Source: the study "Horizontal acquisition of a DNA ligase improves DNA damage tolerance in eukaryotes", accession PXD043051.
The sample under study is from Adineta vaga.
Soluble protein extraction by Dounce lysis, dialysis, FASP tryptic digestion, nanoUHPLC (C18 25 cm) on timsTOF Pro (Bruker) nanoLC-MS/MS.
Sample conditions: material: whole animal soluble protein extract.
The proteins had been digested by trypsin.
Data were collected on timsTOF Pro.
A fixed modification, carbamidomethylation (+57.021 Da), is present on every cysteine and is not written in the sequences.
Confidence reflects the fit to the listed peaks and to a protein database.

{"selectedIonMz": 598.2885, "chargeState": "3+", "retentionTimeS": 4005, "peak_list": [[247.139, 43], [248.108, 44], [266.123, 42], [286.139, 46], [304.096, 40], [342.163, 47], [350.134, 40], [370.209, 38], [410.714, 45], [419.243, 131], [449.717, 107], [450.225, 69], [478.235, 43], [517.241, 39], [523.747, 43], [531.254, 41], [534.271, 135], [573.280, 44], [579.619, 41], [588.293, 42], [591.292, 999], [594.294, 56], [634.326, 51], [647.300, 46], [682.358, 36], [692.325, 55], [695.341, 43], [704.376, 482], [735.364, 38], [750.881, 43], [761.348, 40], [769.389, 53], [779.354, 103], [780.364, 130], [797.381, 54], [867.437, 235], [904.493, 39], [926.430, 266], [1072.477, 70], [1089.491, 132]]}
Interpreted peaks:
y(3)	419.243
y(4)	534.271
y(5)	591.292
y(6)	704.376
y(7)	867.437
y(13) 2+	750.881
b(3)	350.134
b(4)	478.235
b(6)	692.325
b(7)	779.354
b(8)	926.430
b(9)	1089.491
y(4)-NH3	517.241
y(5)-H2O	573.280
b(7)-H2O	761.348
b(9)-NH3	1072.477
internal IGD	286.139
internal GDM	304.096
Assignment: YEGKVDSFYIGDMLR
Est. probability: 0.99
Chemical formula: C81H121N19O25S; Calculated monoisotopic mass: 1791.8502 Da; Error: -3.6 ppm; Intensity explained: 72%; Backbone bonds with an ion: 10 of 14; Precursor neutral mass: 1791.844 Da